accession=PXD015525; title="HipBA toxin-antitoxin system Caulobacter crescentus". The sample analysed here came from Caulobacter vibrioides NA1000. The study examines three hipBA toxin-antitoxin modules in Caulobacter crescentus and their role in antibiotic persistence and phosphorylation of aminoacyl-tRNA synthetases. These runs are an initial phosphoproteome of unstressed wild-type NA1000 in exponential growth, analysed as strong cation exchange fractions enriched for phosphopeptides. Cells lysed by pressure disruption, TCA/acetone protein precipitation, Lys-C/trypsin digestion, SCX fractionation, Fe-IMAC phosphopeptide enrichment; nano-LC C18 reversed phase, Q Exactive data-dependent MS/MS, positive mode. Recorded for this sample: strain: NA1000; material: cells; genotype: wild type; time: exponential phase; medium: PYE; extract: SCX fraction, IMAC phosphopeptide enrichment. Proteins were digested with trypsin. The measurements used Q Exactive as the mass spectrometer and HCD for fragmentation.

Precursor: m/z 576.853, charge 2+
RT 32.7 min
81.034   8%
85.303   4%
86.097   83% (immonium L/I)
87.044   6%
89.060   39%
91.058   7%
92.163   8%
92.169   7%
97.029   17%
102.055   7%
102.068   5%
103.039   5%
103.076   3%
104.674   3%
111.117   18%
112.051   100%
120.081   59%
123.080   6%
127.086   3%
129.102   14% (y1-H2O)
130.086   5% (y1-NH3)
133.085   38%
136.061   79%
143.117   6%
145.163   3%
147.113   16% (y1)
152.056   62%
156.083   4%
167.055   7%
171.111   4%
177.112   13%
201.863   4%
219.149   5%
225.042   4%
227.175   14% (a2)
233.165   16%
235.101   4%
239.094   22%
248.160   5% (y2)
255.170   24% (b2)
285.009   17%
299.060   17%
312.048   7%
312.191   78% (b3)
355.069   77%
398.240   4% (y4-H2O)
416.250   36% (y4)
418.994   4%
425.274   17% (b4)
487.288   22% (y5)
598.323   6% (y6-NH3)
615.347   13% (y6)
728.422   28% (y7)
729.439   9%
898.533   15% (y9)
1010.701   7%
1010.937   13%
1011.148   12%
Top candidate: [+27.9949]-LIGLIQAPATK (prob. 0.90)
Matched intensity: 34% | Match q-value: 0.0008 | From protein: Large ribosomal subunit protein uL10 (rplJ, B8GZW1) | Protein positions: 137-147 | Organism: Caulobacter vibrioides | Observed mass: 1151.691 Da | Residues whose order the peaks leave open: L1-I2, P8-A9